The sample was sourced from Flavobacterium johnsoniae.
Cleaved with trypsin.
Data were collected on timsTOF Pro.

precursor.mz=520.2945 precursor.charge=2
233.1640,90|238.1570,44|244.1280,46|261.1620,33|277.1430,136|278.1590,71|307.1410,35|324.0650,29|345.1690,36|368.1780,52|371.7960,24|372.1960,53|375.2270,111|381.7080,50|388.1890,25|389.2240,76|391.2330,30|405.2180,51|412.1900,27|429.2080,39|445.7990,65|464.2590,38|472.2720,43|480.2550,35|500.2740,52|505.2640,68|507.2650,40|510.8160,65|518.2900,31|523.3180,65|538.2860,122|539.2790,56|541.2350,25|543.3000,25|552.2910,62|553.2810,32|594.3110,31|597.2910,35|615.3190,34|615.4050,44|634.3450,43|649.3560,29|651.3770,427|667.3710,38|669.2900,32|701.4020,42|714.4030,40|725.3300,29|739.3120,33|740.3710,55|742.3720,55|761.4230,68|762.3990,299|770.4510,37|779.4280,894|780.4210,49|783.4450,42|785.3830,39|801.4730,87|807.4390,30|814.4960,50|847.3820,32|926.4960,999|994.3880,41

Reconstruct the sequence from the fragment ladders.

The uncharged mass of the precursor at m/z 520.2945 (2+) is 1038.574 Da.

Reading the y ions from the C-terminus, with water plus a proton (19.018) as the start:
y? 375.2270: +356.2092 = a stretch of undetermined residues
y? 538.2860: +163.0590 = Y
y? 651.3770: +113.0910 = L/I
y? 779.4280: +128.0510 = Q
y? 926.4960: +147.0680 = F
Last y -> MH+ (whole peptide): 113.09 = L/I

b series, N-terminal residue first, counted from a proton (1.007):
b2 261.1620: +260.1547 = a gap consistent with F + L/I
b3 389.2240: +128.0620 = Q

From these steps alone: LFQLY[gap 356.2092]. Any L could be I.

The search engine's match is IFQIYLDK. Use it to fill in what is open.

- LDK: calculated 356.206, observed 356.2092
Peptide mass: 1038.575 Da (calculated).

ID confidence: very high, 99%
Peaks accounted for: 375.2270: y3, 538.2860: y4, 651.3770: y5, 779.4280: y6, 926.4960: y7, 261.1620: b2, 389.2240: b3, 244.1280: y2-H2O, 634.3450: y5-NH3, 762.3990: y6-NH3, 381.7080: y6-NH3 2+, 372.1960: b3-NH3, 761.4230: b6-NH3, 233.1640: a2, 405.2180: int. QIY